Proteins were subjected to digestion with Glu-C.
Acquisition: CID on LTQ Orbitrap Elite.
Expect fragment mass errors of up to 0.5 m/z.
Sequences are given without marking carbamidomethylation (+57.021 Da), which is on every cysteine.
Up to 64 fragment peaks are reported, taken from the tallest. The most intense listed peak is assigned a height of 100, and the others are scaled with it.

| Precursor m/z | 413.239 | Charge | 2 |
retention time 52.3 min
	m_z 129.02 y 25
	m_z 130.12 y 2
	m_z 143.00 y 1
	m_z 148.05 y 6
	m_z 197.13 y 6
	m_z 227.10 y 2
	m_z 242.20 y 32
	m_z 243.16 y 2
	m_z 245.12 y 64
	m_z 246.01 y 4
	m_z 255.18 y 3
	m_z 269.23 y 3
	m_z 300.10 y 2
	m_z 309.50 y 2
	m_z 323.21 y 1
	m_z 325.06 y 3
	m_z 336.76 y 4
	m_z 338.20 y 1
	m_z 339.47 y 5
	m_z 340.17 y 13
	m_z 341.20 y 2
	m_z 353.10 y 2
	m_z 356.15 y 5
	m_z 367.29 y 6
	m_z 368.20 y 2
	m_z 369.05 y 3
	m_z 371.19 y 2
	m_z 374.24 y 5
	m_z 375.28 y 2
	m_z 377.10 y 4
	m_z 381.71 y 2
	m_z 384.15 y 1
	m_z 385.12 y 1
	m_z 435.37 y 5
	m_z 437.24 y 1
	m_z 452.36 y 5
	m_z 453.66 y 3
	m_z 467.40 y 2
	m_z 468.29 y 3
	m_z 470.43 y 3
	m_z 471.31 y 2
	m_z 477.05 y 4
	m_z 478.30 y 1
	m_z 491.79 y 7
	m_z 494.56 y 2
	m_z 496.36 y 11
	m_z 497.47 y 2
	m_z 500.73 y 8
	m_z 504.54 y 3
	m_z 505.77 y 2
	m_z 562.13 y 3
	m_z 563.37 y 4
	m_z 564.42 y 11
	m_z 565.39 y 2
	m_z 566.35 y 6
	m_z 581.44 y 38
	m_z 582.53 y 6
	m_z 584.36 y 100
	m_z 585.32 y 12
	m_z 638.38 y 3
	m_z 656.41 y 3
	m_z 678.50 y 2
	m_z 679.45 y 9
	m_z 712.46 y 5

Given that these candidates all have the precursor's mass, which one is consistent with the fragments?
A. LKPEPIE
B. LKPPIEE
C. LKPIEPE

C fits best. The number of matched b and y ions is 8 for A, 6 for B and 11 for C.

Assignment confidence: very strong, 98%
Identified fragments: 148.05 (y1), 245.12 (y2), 374.24 (y3), 584.36 (y5), 712.46 (y6), 242.20 (b2), 452.36 (b4), 581.44 (b5), 678.50 (b6), 356.15 (y3-18), 566.35 (y5-18), 435.37 (b4-17), 563.37 (b5-18), 564.42 (b5-17), 375.28 (y3 13C), 565.39 (b5-17 13C), 582.53 (b5 13C), 585.32 (y5 13C)